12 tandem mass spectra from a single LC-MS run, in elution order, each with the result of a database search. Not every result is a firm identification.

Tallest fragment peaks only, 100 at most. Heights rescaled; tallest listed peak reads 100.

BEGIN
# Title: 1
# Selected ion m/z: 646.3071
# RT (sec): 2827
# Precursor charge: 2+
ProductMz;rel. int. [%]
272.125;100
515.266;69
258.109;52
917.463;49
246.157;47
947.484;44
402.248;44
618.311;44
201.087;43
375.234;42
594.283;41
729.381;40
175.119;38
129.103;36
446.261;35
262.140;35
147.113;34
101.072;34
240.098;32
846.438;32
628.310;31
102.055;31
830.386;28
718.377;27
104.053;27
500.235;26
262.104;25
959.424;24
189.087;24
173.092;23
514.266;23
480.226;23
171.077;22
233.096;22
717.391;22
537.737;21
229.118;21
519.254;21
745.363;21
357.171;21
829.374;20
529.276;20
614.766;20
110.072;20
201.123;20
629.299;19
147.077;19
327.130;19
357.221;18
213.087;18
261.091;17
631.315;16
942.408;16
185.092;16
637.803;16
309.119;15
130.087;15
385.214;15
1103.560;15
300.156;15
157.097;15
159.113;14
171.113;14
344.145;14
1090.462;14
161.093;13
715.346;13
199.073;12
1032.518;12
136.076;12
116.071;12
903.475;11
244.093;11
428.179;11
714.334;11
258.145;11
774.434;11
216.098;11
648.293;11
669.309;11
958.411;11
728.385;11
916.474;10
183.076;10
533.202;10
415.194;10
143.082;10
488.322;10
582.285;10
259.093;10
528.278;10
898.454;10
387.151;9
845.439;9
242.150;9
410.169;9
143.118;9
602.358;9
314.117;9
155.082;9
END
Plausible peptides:
1) ESQTQ(deam)DNITVR (75%)
2) ESQTQDN(deam)ITVR (10%)
Annotated peaks for the first candidate: 175.119 [y(1)], 375.234 [y(3)], 488.322 [y(4)], 602.358 [y(5)], 717.391 [y(6)], 846.438 [y(7)], 947.484 [y(8)], 357.221 [y(3)-18], 529.276 [y(9)-18^2], 199.073 [b(2)-18], 327.130 [b(3)-18], 428.179 [b(4)-18], 102.055 [a(1)], 189.087 [a(2)], 637.803 [prec-17^2], 101.072 [imm. Q]

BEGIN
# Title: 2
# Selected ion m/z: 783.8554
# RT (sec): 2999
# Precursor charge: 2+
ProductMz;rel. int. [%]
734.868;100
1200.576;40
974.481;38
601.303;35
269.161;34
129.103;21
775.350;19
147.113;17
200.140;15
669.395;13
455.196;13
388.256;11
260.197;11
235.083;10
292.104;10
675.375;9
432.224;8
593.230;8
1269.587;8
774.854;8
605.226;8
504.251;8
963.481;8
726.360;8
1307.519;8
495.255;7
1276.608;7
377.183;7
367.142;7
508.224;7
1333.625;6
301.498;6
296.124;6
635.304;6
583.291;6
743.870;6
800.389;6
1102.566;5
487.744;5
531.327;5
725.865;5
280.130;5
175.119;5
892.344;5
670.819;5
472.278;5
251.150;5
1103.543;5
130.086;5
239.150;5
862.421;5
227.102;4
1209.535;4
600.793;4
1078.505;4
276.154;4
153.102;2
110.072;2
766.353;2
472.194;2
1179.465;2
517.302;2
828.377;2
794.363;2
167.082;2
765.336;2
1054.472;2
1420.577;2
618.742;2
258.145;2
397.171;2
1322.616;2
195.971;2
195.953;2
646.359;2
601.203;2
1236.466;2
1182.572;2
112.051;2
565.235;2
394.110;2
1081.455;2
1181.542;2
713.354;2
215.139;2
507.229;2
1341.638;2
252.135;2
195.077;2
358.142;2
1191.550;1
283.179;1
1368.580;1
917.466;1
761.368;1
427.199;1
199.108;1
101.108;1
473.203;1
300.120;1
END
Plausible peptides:
1) KAS(ph)PEPSDSAEGALK (99%)
Formula: C62H104N17O28P
Monoisotopic mass: 1565.6974 Da
Share of listed intensity explained: 60%
Bonds covered: 10 of 14
Order taken from the database: K1-A2, P6-D8, S9-A10
Annotated peaks: 147.113 [y(1)], 260.197 [y(2)], 388.256 [y(4)], 517.302 [y(5)], 675.375 [y(7)], 974.481 [y(10)], 487.744 [y(10)^2], 1103.543 [y(11)], 1200.576 [y(12)], 600.793 [y(12)^2], 200.140 [b(2)], 367.142 [b(3)], 593.230 [b(5)], 892.344 [b(8)], 1179.465 [b(11)], 1236.466 [b(12)], 618.742 [b(12)^2], 1307.519 [b(13)], 1420.577 [b(14)], 129.103 [y(1)-18], 130.086 [y(1)-17], 1182.572 [y(12)-18], 1269.587 [y(13)-98], 635.304 [y(13)-98^2], 670.819 [y(14)-98^2], 269.161 [b(3)-98], 495.255 [b(5)-98], 794.363 [b(8)-98], 1209.535 [b(13)-98], 1322.616 [b(14)-98], 101.108 [a(1)], 565.235 [a(5)], 734.868 [prec-98^2], 774.854 [prec-18^2], 775.350 [prec-17^2], 199.108 [internal-PE-28], 227.102 [internal-PE], 300.120 [internal-PSD]

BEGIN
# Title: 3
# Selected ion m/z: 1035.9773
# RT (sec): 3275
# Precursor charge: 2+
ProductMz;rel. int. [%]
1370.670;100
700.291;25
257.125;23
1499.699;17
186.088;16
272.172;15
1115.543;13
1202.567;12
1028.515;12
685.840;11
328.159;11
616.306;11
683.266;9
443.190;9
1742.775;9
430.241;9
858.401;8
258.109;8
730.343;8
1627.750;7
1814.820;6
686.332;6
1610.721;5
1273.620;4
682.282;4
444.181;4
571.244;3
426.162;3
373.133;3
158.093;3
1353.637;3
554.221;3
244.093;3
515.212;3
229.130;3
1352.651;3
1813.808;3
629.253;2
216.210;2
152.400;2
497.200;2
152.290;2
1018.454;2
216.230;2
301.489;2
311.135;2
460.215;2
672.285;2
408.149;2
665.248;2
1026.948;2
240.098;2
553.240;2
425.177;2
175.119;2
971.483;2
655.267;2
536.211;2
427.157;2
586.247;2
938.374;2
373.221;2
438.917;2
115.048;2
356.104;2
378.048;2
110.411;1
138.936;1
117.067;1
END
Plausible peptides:
1) NAAADQEPASSGLQNGEGTPR picked at isotope +1 (99%)
Formula: C82H132N28O35
Monoisotopic mass: 2068.9410 Da
Share of listed intensity explained: 88%
Bonds covered: 18 of 20
Order taken from the database: N1-A2, G16-E17
Annotated peaks: 175.119 [y(1)], 272.172 [y(2)], 373.221 [y(3)], 430.241 [y(4)], 616.306 [y(6)], 730.343 [y(7)], 858.401 [y(8)], 971.483 [y(9)], 1028.515 [y(10)], 1115.543 [y(11)], 1202.567 [y(12)], 1273.620 [y(13)], 1370.670 [y(14)], 685.840 [y(14)^2], 1499.699 [y(15)], 1627.750 [y(16)], 1742.775 [y(17)], 1813.808 [y(18)], 186.088 [b(2)], 257.125 [b(3)], 328.159 [b(4)], 443.190 [b(5)], 571.244 [b(6)], 700.291 [b(7)], 1352.651 [y(14)-18], 1353.637 [y(14)-17], 1610.721 [y(16)-17], 240.098 [b(3)-17], 311.135 [b(4)-17], 425.177 [b(5)-18], 426.162 [b(5)-17], 553.240 [b(6)-18], 554.221 [b(6)-17], 682.282 [b(7)-18], 683.266 [b(7)-17], 938.374 [b(10)-17], 158.093 [a(2)], 229.130 [a(3)], 1026.948 [prec-17^2], 244.093 [internal-DQ], 258.109 [internal-QE], 373.133 [internal-DQE], 1814.820 [y(18) 13C]

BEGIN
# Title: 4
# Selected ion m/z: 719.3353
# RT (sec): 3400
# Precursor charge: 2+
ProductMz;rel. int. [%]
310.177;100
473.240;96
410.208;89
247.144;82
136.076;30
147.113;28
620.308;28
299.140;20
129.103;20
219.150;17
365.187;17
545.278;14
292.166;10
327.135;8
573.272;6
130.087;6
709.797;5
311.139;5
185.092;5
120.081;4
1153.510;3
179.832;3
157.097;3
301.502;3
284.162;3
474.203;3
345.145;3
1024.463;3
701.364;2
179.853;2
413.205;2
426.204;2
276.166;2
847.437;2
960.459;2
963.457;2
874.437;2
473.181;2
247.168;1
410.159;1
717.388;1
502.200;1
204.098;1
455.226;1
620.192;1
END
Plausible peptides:
1) SPVESSAM(ox)EIENK picked at isotope +1 (50%)
Annotated peaks: 147.113 [y(1)], 1024.463 [y(9)], 1153.510 [y(10)], 185.092 [b(2)], 284.162 [b(3)], 413.205 [b(4)], 129.103 [y(1)-18], 130.087 [y(1)-17], 157.097 [a(2)]

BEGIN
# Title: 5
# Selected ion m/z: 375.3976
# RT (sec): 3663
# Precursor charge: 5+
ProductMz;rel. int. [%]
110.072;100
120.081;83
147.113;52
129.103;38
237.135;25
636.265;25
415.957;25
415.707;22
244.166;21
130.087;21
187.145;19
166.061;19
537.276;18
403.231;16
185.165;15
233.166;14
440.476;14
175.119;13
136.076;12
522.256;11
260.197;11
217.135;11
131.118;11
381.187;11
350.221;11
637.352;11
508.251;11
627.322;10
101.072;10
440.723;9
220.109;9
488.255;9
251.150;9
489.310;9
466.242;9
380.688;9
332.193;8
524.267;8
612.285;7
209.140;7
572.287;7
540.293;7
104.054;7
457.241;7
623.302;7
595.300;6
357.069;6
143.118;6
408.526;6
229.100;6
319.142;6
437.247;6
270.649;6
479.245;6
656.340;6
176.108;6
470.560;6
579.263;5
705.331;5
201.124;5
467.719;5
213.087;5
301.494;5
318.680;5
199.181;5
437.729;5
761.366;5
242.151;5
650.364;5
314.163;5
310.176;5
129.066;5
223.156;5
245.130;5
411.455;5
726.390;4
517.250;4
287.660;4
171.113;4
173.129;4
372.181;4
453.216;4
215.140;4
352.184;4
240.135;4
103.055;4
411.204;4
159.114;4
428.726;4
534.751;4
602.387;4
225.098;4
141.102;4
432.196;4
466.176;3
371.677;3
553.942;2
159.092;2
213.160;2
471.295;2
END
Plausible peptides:
1) LVHISVHEC(cam)AVSHAGQK picked at isotope +1 (99%)
Formula: C80H130N26O24S
Monoisotopic mass: 1870.9472 Da
Share of listed intensity explained: 33%
Bonds covered: 10 of 16
Order taken from the database: L1-V2, S5-V6, H7-A10, G15-Q16
Annotated peaks: 147.113 [y(1)], 332.193 [y(3)], 403.231 [y(4)], 540.293 [y(5)], 270.649 [y(5)^2], 627.322 [y(6)], 314.163 [y(6)^2], 726.390 [y(7)], 612.285 [y(11)^2], 408.526 [y(11)^3], 705.331 [y(13)^2], 470.560 [y(13)^3], 508.251 [y(14)^3], 553.942 [y(15)^3], 213.160 [b(2)], 350.221 [b(3)], 129.103 [y(1)-18], 130.087 [y(1)-17], 534.751 [y(10)-18^2], 185.165 [a(2)], 101.072 [imm. Q], 110.072 [imm. H]

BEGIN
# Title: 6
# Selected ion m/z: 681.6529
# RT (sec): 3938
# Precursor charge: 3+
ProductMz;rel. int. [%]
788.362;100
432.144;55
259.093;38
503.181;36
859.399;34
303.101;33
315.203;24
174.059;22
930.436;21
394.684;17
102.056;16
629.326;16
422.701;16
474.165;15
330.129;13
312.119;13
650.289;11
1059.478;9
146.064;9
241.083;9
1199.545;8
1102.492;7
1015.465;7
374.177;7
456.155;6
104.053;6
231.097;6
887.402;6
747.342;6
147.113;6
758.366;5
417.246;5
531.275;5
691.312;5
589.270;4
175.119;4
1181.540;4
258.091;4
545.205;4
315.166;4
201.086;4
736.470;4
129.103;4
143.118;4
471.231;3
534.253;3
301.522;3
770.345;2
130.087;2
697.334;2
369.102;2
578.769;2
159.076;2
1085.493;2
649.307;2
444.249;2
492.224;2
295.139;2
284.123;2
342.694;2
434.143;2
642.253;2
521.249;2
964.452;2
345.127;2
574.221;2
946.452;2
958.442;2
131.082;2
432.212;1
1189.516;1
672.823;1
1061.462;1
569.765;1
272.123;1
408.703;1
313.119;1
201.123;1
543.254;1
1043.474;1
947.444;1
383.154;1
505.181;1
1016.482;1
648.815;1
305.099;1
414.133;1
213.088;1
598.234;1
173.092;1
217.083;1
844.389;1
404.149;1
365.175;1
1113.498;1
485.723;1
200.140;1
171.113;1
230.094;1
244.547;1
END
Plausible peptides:
1) SAPH(cam)AEPPPSGAEEPDLER (65%)
Annotated peaks: 175.119 [y(1)], 417.246 [y(3)], 629.326 [y(5)], 315.166 [y(5)^2], 758.366 [y(6)], 887.402 [y(7)], 958.442 [y(8)], 1015.465 [y(9)], 1102.492 [y(10)], 1199.545 [y(11)], 648.815 [y(12)^2], 697.334 [y(13)^2], 159.076 [b(2)], 521.249 [b(5)], 650.289 [b(6)], 747.342 [b(7)], 374.177 [b(7)^2], 844.389 [b(8)], 422.701 [b(8)^2], 471.231 [b(9)^2], 1085.493 [b(11)], 543.254 [b(11)^2], 578.769 [b(12)^2], 1181.540 [y(11)-18], 788.362 [y(15)-18^2], 365.175 [b(7)-18^2], 534.253 [b(11)-18^2], 569.765 [b(12)-18^2], 131.082 [a(2)], 312.119 [internal-AEE-18], 330.129 [internal-AEE], 589.270 [internal-PH(cam)AEP], 102.056 [imm. E]

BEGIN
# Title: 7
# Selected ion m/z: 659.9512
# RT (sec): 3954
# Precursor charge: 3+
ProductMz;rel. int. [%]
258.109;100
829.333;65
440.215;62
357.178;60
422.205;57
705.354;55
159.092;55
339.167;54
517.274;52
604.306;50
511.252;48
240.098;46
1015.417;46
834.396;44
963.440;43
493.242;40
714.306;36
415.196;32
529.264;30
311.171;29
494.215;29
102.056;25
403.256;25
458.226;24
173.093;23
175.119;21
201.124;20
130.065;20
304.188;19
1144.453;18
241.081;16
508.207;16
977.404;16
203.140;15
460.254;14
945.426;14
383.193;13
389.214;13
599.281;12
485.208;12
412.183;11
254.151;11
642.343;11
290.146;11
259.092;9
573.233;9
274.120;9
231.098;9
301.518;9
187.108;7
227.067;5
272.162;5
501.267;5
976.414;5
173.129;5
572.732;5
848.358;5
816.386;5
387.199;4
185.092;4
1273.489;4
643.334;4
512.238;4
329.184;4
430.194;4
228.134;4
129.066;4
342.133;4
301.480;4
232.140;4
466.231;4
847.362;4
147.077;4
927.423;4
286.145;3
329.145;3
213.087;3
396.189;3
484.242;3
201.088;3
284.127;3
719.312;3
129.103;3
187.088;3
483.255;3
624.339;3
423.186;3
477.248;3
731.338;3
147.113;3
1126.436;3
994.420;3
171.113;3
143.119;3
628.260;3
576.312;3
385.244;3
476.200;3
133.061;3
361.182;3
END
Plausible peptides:
1) REEPSDN(deam)WEETSGAVDR (99%)
Formula: C80H120N24O35
Monoisotopic mass: 1976.8348 Da
Share of listed intensity explained: 39%
Bonds covered: 13 of 16
Order taken from the database: R1-E3, P4-S5
Annotated peaks: 175.119 [y(1)], 290.146 [y(2)], 389.214 [y(3)], 460.254 [y(4)], 517.274 [y(5)], 604.306 [y(6)], 705.354 [y(7)], 834.396 [y(8)], 963.440 [y(9)], 415.196 [b(3)], 599.281 [b(5)], 714.306 [b(6)], 829.333 [b(7)], 1015.417 [b(8)], 508.207 [b(8)^2], 1144.453 [b(9)], 572.732 [b(9)^2], 1273.489 [b(10)], 816.386 [y(8)-18], 945.426 [y(9)-18], 1126.436 [b(9)-18], 387.199 [a(3)], 228.134 [internal-GAV], 102.056 [imm. E], 159.092 [imm. W]

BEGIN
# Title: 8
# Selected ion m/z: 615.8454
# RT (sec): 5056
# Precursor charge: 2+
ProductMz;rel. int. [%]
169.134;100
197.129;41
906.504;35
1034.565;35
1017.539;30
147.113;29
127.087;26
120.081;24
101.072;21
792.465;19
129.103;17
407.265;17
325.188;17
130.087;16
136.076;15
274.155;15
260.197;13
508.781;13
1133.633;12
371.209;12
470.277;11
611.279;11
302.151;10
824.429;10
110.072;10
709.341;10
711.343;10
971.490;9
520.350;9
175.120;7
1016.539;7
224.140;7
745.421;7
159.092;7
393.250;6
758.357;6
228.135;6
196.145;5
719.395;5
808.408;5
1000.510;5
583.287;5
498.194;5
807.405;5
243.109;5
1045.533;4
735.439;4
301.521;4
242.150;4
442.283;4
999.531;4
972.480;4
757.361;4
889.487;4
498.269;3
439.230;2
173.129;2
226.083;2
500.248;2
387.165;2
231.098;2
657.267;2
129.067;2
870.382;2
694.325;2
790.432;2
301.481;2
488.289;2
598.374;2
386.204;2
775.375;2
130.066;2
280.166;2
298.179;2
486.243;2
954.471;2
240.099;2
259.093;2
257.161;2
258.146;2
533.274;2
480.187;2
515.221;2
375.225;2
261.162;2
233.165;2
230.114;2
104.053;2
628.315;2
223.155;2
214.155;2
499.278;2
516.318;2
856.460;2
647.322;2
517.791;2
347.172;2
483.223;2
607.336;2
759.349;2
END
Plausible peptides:
1) PVQNGSQIFIK (50%)
2) PVQNGSQLFIK (50%)
Annotated peaks for the first candidate: 147.113 [y(1)], 260.197 [y(2)], 407.265 [y(3)], 520.350 [y(4)], 735.439 [y(6)], 792.465 [y(7)], 906.504 [y(8)], 1034.565 [y(9)], 517.791 [y(9)^2], 1133.633 [y(10)], 197.129 [b(2)], 325.188 [b(3)], 439.230 [b(4)], 583.287 [b(6)], 711.343 [b(7)], 824.429 [b(8)], 971.490 [b(9)], 129.103 [y(1)-18], 130.087 [y(1)-17], 889.487 [y(8)-17], 1017.539 [y(9)-17], 508.781 [y(9)-18^2], 807.405 [b(8)-17], 954.471 [b(9)-17], 169.134 [a(2)], 607.336 [prec-17^2], 214.155 [internal-QI-28], 228.135 [internal-VQ], 233.165 [internal-IF-28], 242.150 [internal-QI], 243.109 [internal-QN], 261.162 [internal-IF], 386.204 [internal-GSQI], 387.165 [internal-QNGS], 101.072 [imm. Q], 120.081 [imm. F]

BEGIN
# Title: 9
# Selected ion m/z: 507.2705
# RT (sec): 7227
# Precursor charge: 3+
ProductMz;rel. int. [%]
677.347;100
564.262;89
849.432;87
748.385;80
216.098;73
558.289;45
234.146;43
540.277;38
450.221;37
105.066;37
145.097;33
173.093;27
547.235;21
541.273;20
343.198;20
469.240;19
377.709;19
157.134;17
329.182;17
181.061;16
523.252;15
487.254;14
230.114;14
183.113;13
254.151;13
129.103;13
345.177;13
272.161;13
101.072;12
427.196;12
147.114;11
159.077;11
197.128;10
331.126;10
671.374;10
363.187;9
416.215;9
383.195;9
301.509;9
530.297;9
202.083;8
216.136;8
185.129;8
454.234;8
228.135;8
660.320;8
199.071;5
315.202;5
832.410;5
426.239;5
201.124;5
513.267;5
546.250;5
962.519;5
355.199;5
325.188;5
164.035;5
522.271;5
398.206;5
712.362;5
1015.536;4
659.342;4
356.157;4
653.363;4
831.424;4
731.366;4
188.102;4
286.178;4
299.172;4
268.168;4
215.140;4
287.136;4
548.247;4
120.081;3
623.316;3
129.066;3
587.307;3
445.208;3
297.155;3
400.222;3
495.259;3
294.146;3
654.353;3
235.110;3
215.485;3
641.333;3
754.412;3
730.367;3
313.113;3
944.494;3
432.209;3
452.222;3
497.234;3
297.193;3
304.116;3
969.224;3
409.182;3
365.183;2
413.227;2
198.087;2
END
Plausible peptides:
1) SQLSAAITALNSESK (99%)
Formula: C63H110N18O25
Monoisotopic mass: 1518.7890 Da
Share of listed intensity explained: 79%
Bonds covered: 13 of 14
Order taken from the database: S1-Q2
Annotated peaks: 147.114 [y(1)], 234.146 [y(2)], 363.187 [y(3)], 450.221 [y(4)], 564.262 [y(5)], 677.347 [y(6)], 748.385 [y(7)], 849.432 [y(8)], 962.519 [y(9)], 216.098 [b(2)], 329.182 [b(3)], 416.215 [b(4)], 487.254 [b(5)], 558.289 [b(6)], 671.374 [b(7)], 129.103 [y(1)-18], 216.136 [y(2)-18], 345.177 [y(3)-18], 173.093 [y(3)-18^2], 432.209 [y(4)-18], 546.250 [y(5)-18], 547.235 [y(5)-17], 659.342 [y(6)-18], 660.320 [y(6)-17], 730.367 [y(7)-18], 731.366 [y(7)-17], 831.424 [y(8)-18], 832.410 [y(8)-17], 1015.536 [y(10)-18], 587.307 [y(12)-18^2], 198.087 [b(2)-18], 199.071 [b(2)-17], 398.206 [b(4)-18], 469.240 [b(5)-18], 540.277 [b(6)-18], 653.363 [b(7)-18], 654.353 [b(7)-17], 754.412 [b(8)-18], 188.102 [a(2)], 530.297 [a(6)], 157.134 [internal-AI-28], 159.077 [internal-SA], 183.113 [internal-LS-18], 185.129 [internal-AI], 197.128 [internal-IT-18], 201.124 [internal-LS], 202.083 [internal-NS], 215.140 [internal-IT], 228.135 [internal-LN], 230.114 [internal-SAA], 254.151 [internal-LSA-18], 268.168 [internal-AIT-18], 272.161 [internal-LSA], 286.178 [internal-AIT], 299.172 [internal-ALN], 304.116 [internal-SES], 313.113 [internal-NSE-18], 331.126 [internal-NSE], 343.198 [internal-LSAA], 400.222 [internal-QLSA], 101.072 [imm. Q]

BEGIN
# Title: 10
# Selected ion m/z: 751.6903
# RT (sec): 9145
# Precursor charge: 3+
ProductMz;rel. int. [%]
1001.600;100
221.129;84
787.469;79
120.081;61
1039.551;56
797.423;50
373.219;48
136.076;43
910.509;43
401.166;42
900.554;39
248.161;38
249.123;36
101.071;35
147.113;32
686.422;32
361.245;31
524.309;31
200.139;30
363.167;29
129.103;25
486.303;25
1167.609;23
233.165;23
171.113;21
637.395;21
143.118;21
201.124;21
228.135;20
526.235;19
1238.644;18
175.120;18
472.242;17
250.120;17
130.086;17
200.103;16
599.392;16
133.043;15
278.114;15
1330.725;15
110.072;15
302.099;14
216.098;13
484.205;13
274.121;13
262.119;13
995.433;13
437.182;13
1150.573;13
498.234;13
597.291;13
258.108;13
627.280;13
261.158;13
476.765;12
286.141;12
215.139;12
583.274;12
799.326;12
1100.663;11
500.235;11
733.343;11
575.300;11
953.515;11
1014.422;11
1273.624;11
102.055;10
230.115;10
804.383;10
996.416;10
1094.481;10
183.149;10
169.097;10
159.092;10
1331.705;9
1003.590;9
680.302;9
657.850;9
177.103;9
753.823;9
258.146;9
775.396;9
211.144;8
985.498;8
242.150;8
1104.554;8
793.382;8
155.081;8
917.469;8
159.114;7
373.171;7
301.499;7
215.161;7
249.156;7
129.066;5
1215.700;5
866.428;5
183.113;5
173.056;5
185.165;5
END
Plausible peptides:
1) TFNYTGDSQAQELC(cam)LYLTK picked at isotope +1 (99%)
Formula: C99H150N24O34S
Monoisotopic mass: 2251.0467 Da
Share of listed intensity explained: 42%
Bonds covered: 15 of 18
Order taken from the database: T1-F2, G6-D7, S8-Q9
Annotated peaks: 147.113 [y(1)], 248.161 [y(2)], 361.245 [y(3)], 524.309 [y(4)], 637.395 [y(5)], 797.423 [y(6)], 910.509 [y(7)], 1039.551 [y(8)], 1167.609 [y(9)], 1238.644 [y(10)], 249.123 [b(2)], 363.167 [b(3)], 526.235 [b(4)], 627.280 [b(5)], 799.326 [b(7)], 1014.422 [b(9)], 129.103 [y(1)-18], 130.086 [y(1)-17], 1150.573 [y(9)-17], 575.300 [y(9)-18^2], 996.416 [b(9)-18], 221.129 [a(2)], 498.234 [a(4)], 101.071 [imm. Q], 102.055 [imm. E], 120.081 [imm. F], 133.043 [imm. C(cam)], 136.076 [imm. Y]

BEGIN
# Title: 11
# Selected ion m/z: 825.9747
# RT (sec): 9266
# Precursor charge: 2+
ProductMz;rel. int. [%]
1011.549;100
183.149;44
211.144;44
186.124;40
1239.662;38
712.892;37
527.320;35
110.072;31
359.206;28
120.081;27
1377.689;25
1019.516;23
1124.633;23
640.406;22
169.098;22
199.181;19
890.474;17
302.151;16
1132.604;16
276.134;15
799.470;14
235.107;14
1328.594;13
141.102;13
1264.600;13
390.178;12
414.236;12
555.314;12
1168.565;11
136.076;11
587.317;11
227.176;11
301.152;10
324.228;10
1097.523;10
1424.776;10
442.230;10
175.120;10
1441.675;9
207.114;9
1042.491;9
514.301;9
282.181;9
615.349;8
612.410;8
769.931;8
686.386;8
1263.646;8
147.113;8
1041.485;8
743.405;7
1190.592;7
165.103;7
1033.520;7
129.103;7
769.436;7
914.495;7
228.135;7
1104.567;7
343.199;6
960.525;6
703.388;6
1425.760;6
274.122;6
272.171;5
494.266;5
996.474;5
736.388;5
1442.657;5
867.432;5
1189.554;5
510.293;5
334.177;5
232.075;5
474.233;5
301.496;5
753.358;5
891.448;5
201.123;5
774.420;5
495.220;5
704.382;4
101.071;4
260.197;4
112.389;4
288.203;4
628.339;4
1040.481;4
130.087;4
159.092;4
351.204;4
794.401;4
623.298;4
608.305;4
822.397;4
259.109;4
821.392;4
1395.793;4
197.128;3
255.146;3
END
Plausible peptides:
1) LLK(cam)DLPDLVLDSPR (90%)
Formula: C74H127N19O23
Monoisotopic mass: 1649.9352 Da
Share of listed intensity explained: 37%
Bonds covered: 13 of 13
Order taken from the database: none
Annotated peaks: 175.120 [y(1)], 272.171 [y(2)], 359.206 [y(3)], 474.233 [y(4)], 587.317 [y(5)], 686.386 [y(6)], 799.470 [y(7)], 914.495 [y(8)], 1011.549 [y(9)], 1124.633 [y(10)], 1239.662 [y(11)], 1424.776 [y(12)], 712.892 [y(12)^2], 769.436 [y(13)^2], 227.176 [b(2)], 527.320 [b(4)], 640.406 [b(5)], 255.146 [y(2)-17], 704.382 [y(12)-17^2], 510.293 [b(4)-17], 199.181 [a(2)], 612.410 [a(5)], 414.236 [internal-LK(cam)D], 769.931 [y(13)^2 13C]

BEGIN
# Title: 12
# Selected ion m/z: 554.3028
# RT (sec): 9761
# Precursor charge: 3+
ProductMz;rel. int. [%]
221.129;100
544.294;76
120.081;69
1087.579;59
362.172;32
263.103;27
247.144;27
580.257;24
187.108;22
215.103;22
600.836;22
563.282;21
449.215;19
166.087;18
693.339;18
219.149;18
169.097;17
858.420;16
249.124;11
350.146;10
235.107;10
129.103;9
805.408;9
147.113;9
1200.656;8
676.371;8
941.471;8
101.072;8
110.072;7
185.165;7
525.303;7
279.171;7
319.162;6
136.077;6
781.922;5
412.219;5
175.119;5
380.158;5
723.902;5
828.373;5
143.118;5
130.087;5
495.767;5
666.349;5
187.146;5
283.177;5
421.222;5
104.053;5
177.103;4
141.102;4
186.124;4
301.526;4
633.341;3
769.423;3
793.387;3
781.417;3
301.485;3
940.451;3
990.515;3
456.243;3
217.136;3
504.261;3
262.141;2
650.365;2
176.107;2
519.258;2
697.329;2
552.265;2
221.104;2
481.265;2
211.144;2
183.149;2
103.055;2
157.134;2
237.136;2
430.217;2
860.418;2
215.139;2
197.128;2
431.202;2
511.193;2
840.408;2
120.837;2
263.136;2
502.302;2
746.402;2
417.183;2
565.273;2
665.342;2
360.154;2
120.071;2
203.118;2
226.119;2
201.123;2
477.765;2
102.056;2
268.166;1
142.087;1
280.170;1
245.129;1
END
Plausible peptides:
1) VDFVIPK(cam)ELPFGDK (90%)
Formula: C79H121N17O22
Monoisotopic mass: 1659.8872 Da
Share of listed intensity explained: 55%
Bonds covered: 12 of 13
Order taken from the database: P10-F11
Annotated peaks: 147.113 [y(1)], 262.141 [y(2)], 319.162 [y(3)], 563.282 [y(5)], 676.371 [y(6)], 805.408 [y(7)], 495.767 [y(8)^2], 1087.579 [y(9)], 544.294 [y(9)^2], 1200.656 [y(10)], 600.836 [y(10)^2], 650.365 [y(11)^2], 723.902 [y(12)^2], 781.417 [y(13)^2], 215.103 [b(2)], 362.172 [b(3)], 129.103 [y(1)-18], 130.087 [y(1)-17], 187.108 [a(2)], 183.149 [internal-IP-28], 211.144 [internal-IP], 217.136 [internal-PF-28], 219.149 [internal-FV-28], 235.107 [internal-DF-28], 245.129 [internal-PF], 247.144 [internal-FV], 263.103 [internal-DF], 283.177 [internal-PK(cam)], 412.219 [internal-PK(cam)E], 525.303 [internal-IPK(cam)E], 769.423 [internal-PK(cam)ELPF], 102.056 [imm. E], 120.081 [imm. F]

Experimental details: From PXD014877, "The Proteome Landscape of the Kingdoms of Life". Conditions of this sample: organism: Gallus gallus; fraction: high-pH fraction 7. For digestion, trypsin was used. Which instrument and fragmentation? Q Exactive and HCD.